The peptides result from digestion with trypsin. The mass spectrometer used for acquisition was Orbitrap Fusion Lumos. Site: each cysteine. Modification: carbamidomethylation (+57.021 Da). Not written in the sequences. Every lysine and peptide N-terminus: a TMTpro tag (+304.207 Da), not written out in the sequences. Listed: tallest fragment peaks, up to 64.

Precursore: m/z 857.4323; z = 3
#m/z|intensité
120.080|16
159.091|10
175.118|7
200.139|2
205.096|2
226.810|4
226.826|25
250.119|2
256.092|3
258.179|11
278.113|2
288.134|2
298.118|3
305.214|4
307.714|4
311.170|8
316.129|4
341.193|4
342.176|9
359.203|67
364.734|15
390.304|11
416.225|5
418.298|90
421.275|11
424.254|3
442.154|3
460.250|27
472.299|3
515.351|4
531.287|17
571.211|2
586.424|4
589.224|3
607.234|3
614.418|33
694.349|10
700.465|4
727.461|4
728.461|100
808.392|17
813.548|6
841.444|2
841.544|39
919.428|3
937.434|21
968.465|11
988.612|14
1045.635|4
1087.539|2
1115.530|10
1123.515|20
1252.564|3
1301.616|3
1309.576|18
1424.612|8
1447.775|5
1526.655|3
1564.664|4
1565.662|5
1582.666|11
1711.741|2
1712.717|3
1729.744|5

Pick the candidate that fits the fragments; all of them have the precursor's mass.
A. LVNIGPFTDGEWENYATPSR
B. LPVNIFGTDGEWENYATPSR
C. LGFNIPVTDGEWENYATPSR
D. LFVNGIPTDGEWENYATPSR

The answer is B.

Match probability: 99%
Annotation: 728.461: b4 | 418.298: b1 | 359.203: y3 | 841.544: b5 | 614.418: b3 | 460.250: y4 | 937.434: y8 | 1123.515: y9 | 1309.576: y11 | 808.392: y7 | 531.287: y5 | 120.080: imm. F | 988.612: b6 | 1582.666: y14 | 390.304: a1 | 694.349: y6 | 159.091: imm. W | 342.176: y3-NH3 | 311.170: internal PVN | 1424.612: y12 | 175.118: y1 | 813.548: a5 | 1447.775: b11 | 1729.744: y15 | 1565.662: y14-H2O M+1 | 700.465: a4 | 515.351: b2 | 316.129: internal EW | 1564.664: y14-H2O | 341.193: y3-H2O | 586.424: a3 | 305.214: cleaved tag | 1045.635: b7 | 1712.717: y15-NH3 | 424.254: internal PVNI | 1252.564: y10 | 919.428: y8-H2O | 298.118: internal EW-H2O | 250.119: internal NY-CO | 288.134: internal EW-CO | 1711.741: y15-H2O | 205.096: internal FG | 278.113: internal NY